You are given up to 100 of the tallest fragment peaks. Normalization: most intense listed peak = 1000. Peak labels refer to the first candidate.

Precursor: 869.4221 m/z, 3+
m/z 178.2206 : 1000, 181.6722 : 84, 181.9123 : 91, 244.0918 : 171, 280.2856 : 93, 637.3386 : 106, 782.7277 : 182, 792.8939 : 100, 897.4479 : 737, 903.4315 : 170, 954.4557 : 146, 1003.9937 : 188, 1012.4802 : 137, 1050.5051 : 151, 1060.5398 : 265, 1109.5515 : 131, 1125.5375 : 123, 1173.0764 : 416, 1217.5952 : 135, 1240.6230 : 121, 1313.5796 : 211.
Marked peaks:
* 244.0918 = b3-18
* 637.3386 = y5
* 897.4479 = y7
* 903.4315 = y13^2+
* 1012.4802 = y8
* 1173.0764 = y18^2+
* 1313.5796 = y10
Ranked matches:
#1 SSSPELVTHLK(+114.04)WDDPYYDIAR (0.90)
Chemical formula: C117H172N30O38; Calculated monoisotopic mass: 2605.2449 Da; Error: -0.2 ppm; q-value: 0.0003; Measured neutral mass: 2605.244 Da

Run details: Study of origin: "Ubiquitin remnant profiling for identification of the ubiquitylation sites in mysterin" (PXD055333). In terms of species, the sample is from Homo sapiens. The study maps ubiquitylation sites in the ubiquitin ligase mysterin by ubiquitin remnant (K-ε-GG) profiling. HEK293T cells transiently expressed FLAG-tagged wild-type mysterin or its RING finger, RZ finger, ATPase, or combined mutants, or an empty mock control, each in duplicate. Conditions of this sample: strain: HEK293T; material: cells; genotype: mysterin RING finger mutant (H4014N) overexpression; extract: K-ε-GG ubiquitin remnant peptide enrichment. The digestion used trypsin. Run on Orbitrap Fusion Lumos, fragmented with HCD.